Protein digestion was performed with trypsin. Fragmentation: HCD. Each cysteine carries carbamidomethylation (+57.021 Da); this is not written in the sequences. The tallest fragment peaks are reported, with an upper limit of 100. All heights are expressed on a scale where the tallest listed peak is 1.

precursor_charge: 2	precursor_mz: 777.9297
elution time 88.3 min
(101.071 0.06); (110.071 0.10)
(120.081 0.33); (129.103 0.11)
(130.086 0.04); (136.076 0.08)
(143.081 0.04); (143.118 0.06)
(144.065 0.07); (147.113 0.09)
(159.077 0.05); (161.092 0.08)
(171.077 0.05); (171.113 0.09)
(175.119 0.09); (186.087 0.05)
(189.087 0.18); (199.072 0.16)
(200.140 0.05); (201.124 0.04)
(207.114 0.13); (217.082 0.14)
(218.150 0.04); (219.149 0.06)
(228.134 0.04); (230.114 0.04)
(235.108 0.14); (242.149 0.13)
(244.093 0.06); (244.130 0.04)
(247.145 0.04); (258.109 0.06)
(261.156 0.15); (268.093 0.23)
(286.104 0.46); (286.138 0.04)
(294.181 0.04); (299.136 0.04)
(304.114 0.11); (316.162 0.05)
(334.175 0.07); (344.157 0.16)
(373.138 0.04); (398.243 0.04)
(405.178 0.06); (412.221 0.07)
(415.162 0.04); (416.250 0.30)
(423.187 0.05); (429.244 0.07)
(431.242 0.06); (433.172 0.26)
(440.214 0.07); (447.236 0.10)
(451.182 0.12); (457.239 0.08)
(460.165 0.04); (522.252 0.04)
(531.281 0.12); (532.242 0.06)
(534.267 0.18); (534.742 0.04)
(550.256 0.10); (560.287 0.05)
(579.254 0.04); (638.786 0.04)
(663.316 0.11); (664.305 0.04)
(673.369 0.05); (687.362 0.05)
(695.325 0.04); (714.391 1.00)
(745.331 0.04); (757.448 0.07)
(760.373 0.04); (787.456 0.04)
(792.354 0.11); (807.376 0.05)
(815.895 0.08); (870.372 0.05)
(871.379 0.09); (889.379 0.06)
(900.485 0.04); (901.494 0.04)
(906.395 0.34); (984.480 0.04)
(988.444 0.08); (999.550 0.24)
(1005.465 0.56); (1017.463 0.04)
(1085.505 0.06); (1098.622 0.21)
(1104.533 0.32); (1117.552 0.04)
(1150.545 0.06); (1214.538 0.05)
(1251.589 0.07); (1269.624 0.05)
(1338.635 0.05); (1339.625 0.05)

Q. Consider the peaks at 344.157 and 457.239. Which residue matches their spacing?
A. Delta = 113.082; match: leucine or isoleucine (L/I) (residue mass 113.084).

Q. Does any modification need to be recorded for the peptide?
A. No reportable modification.

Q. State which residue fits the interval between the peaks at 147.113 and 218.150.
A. They sit 71.037 apart, and that matches alanine (A) (residue mass 71.037).

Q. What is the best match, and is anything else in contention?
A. TGANIVGNALIDPTAK (prob. 99%)

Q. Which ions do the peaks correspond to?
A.
- 416.250: y4
- 999.550: y10
- 1098.622: y11
- 344.157: b4
- 531.281: y5
- 129.103: y1-H2O
- 147.113: y1
- 457.239: b5
- 429.244: a5
- 440.214: b5-NH3
- 757.448: y7
- 200.140: y2-H2O
- 159.077: b2
- 316.162: a4
- 398.243: y4-H2O
- 230.114: b3
- 201.124: y2-NH3
- 218.150: y2
- 130.086: y1-NH3

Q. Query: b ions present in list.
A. b2, b3, b4 and b5.

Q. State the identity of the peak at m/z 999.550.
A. The peak at m/z 999.550 is the ion y10, which here means the last 10 residues (GNALIDPTAK), charge 1+.

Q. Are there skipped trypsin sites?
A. Missed cleavages: none.

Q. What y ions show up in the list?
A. y1, y2, y4, y5, y7, y10 and y11.